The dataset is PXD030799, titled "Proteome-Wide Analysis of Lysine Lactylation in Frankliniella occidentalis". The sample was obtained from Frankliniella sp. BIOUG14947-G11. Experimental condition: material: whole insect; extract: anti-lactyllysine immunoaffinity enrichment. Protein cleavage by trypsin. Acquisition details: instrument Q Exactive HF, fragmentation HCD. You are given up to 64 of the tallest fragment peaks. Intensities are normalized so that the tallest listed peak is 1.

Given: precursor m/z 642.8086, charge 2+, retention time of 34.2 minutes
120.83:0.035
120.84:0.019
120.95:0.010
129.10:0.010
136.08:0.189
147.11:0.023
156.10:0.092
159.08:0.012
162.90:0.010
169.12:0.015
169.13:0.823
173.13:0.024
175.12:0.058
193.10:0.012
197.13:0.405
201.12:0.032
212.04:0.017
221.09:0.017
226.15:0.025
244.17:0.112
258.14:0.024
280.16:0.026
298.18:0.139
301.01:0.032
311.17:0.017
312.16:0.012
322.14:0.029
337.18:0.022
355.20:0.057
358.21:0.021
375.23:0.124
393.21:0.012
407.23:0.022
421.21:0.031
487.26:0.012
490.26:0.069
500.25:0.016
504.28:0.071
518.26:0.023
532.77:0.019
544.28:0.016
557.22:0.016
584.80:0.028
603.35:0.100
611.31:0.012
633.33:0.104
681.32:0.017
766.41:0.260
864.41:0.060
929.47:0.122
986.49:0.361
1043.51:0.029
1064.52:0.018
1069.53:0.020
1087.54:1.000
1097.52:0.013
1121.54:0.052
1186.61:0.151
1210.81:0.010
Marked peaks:
* 136.08 = imm Y
* 244.17 = y2
* 864.41 = y7
* 1121.54 = y9
* 421.21 = b3
* 226.15 = y2-H2O
* 147.11 = y1
* 407.23 = y3
* 532.77 = y8²⁺
* 1064.52 = y8
* 221.09 = b2
* 393.21 = a3
* 193.10 = a2
* 129.10 = y1-H2O
Sequence: YGK[Lactyl]NDDLYPK
Conf.: 0.40
Precursor neutral mass: 1283.603 Da